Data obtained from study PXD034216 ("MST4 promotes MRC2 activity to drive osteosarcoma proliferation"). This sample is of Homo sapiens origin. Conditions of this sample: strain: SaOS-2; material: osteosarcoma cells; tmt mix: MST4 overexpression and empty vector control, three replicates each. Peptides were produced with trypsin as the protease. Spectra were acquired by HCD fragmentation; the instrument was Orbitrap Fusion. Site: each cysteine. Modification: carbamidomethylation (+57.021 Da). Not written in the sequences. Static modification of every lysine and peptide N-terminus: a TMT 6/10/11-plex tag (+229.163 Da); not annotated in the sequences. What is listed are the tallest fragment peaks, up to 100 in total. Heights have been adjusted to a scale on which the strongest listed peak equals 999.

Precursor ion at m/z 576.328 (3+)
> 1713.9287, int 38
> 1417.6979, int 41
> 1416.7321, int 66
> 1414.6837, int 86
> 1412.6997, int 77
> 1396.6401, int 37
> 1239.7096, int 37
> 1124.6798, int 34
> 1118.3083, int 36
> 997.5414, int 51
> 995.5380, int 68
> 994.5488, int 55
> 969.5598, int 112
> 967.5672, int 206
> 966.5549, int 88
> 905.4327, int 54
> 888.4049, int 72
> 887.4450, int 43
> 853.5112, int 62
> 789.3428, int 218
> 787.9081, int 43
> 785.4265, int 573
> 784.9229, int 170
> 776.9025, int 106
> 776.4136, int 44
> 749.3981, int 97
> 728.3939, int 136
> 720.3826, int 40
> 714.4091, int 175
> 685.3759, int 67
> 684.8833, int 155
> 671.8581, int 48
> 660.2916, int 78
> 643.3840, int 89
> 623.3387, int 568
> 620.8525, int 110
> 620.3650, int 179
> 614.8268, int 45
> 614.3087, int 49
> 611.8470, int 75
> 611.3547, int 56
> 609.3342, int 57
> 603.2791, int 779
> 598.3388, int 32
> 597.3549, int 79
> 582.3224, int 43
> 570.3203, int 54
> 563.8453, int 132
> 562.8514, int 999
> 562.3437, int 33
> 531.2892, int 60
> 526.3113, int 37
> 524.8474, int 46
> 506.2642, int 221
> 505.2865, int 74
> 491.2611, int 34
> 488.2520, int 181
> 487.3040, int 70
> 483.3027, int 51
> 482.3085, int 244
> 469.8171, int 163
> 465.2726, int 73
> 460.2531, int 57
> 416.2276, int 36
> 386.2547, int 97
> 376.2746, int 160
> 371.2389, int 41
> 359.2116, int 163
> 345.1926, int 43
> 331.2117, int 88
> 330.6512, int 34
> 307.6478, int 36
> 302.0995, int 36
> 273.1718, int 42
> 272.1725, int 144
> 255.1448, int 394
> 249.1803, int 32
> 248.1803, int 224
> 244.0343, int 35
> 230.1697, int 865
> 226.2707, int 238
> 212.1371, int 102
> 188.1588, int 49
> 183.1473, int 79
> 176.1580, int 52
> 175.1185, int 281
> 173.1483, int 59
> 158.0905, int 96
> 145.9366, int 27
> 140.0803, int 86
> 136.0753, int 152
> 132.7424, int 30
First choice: EEN[Deamidated]GEVKPLPR - secure, 99%
Calculated monoisotopic mass: 1725.9667 Da | Matched intensity: 54% | Cleavages seen: 10 of 10 | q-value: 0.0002 | Protein match: Lysine-specific demethylase RSBN1L (RSBN1L, Q6PCB5) | Organism: Homo sapiens | Residues whose order the peaks leave open: none
Labelled peaks: 158.0905: y1-NH3 | 175.1185: y1 | 230.1697: whole tag | 255.1448: y2-NH3 | 272.1725: y2 | 331.2117: a1 | 359.2116: b1 | 460.2531: a2 | 465.2726: y4-NH3 | 469.8171: y6++ | 482.3085: y4 | 488.2520: b2 | 562.8514: y8++ | 570.3203: parent-H2O+++ | 603.2791: b3 | 611.3547: y9-H2O++ | 611.8470: y9-NH3++ | 614.8268: b7-NH3++ | 620.3650: y9++ | 623.3387: b7++ | 660.2916: b4 | 671.8581: b8++ | 684.8833: y10++ | 728.3939: b9++ | 789.3428: b5 | 888.4049: b6 | 1124.6798: y8 | 1239.7096: y9